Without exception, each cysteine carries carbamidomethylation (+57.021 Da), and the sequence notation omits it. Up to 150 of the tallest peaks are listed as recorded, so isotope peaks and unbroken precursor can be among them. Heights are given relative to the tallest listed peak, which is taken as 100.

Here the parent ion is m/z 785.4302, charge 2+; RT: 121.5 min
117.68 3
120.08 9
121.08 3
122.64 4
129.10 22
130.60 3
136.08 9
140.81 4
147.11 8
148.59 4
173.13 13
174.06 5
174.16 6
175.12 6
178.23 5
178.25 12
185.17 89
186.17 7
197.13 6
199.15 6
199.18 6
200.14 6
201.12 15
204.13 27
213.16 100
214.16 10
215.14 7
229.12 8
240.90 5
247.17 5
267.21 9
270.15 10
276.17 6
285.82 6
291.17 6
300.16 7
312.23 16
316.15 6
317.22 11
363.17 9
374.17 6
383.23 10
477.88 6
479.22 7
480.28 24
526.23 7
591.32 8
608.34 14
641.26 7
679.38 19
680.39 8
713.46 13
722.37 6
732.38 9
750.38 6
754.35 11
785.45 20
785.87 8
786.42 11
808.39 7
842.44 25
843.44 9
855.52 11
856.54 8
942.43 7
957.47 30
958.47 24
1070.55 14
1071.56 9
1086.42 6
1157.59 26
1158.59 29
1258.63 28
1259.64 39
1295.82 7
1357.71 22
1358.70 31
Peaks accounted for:
* 147.11 = y1 +K
* 204.13 = y2 +G
* 317.22 = y3 +I
* 480.28 = y4 +Y
* 608.34 = y5 +Q
* 679.38 = y6 +A
* 842.44 = y7 +Y
* 957.47 = y8 +D
* 1070.55 = y9 +L
* 1157.59 = y10 +S
* 1258.63 = y11 +T
* 1357.71 = y12 +V
* 213.16 = b2 +IV
* 312.23 = b3 +V
* 129.10 = y1-H2O
* 591.32 = y5-NH3
* 185.17 = a2
* 173.13 = int. VT-CO
* 199.15 = int. VV
* 201.12 = int. VT
* 229.12 = int. LD
* 316.15 = int. SLD
* 363.17 = int. YAQ
* 479.22 = int. SLDY
* 526.23 = int. YAQY
* 136.08 = imm(Y)
* 186.17 = a2 iso1
* 214.16 = b2 iso1
* 680.39 = y6 iso1
* 843.44 = y7 iso1
* 958.47 = y8 iso1
* 1071.56 = y9 iso1
* 1158.59 = y10 iso1
* 1259.64 = y11 iso1
* 1358.70 = y12 iso1
Possible sequences: {"IVVTSLDYAQYIGK": "99%"}
Chemical formula: C73H116N16O22 | Precursor error: +0.5 ppm | Explained intensity: 71% | Bond coverage: 12 of 13 | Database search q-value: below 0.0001 | Organism: Caenorhabditis elegans | Order taken from the database: I1-V2

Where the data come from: Taxonomy: Caenorhabditis elegans. Recorded for this sample: material: whole body; genotype: wild type; treatment: Escherichia coli OP50 (control); time: 12 h post L4 (young adult); medium: peptone-free medium plates. Proteolytic enzyme: trypsin. Setup: Orbitrap Fusion Lumos, HCD.